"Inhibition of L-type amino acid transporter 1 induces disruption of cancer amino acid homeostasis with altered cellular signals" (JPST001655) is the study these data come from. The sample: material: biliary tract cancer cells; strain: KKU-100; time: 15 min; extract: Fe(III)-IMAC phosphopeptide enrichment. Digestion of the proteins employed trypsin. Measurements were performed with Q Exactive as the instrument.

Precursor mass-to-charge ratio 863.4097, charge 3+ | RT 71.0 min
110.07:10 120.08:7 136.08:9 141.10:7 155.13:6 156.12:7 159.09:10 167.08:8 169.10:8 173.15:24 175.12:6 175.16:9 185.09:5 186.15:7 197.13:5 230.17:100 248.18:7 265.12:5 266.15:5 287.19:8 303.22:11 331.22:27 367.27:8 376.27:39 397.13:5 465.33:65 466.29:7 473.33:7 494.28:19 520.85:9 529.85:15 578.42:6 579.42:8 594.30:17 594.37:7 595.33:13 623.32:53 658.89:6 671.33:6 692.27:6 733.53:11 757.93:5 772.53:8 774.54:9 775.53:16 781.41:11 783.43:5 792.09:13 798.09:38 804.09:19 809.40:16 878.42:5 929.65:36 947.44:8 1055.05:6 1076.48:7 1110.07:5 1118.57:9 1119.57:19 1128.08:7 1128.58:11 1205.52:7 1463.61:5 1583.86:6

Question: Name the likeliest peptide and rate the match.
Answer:
- (+229.16)-TYEWS(+79.97)S(+79.97)EEEEPVK(+229.16)K(+229.16): 99%

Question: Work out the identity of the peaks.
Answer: 136.08 (immonium Y) | 159.09 (immonium W) | 197.13 (internal PV) | 230.17 (whole tag) | 303.22 (a1) | 331.22 (b1) | 367.27 (y2^2+) | 376.27 (y1) | 465.33 (y4^2+) | 466.29 (a2) | 494.28 (b2) | 520.85 (y5-18^2+) | 529.85 (y5^2+) | 594.37 (y6^2+) | 623.32 (b3) | 658.89 (y7^2+) | 733.53 (y2) | 757.93 (y9-98^2+) | 781.41 (a4) | 809.40 (b4) | 878.42 (b5-98) | 929.65 (y4)

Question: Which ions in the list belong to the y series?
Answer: y1, y2, y4, y5, y6 and y7.

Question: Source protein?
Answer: Atlastin-1 (ATL1, Q8WXF7), residues 18 to 31.

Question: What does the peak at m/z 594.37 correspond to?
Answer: At m/z 594.37 the ion is y6^2+, which denotes the last 6 residues (EEPVKK), charge 2+.